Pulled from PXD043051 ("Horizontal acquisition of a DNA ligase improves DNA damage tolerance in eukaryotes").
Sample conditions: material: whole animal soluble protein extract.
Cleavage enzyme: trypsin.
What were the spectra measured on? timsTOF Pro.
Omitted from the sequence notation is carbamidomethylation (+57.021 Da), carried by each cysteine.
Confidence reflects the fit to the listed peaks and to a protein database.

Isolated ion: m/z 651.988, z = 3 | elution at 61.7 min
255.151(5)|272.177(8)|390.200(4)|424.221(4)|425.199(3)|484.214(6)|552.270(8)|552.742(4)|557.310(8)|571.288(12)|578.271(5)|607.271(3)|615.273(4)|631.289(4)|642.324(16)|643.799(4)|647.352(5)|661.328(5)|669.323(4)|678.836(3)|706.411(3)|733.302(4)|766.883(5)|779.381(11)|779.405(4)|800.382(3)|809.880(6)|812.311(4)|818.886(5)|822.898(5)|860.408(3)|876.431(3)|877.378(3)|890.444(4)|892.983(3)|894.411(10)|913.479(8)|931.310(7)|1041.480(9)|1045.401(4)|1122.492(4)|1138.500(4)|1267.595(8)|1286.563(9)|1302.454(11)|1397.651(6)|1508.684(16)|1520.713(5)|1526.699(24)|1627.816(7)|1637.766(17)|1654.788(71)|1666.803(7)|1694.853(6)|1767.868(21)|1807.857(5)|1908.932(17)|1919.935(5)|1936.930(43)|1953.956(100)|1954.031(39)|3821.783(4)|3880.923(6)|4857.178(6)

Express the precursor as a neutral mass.
In daltons, 1952.942, from (m/z − 1.00728) × 3.

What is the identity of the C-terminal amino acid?
The residue is lysine (K).

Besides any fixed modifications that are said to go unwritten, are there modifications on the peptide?
None.

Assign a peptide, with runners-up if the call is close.
WLKEELNFDHAFNYK, almost certain

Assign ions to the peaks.
272.177 (a2), 390.200 (y6^2+), 424.221 (y3), 552.270 (y13^3+), 557.310 (b4), 571.288 (y4), 578.271 (y9^2+), 642.324 (y5), 669.323 (b5-17), 779.381 (y6), 818.886 (y13-18^2+), 822.898 (b13^2+), 877.378 (y7-17), 894.411 (y7), 913.479 (b7), 1041.480 (y8), 1138.500 (y9-17), 1397.651 (y11), 1508.684 (y12-18), 1526.699 (y12), 1637.766 (y13-17), 1654.788 (y13), 1767.868 (y14), 1807.857 (b14), 1953.956 (precursor)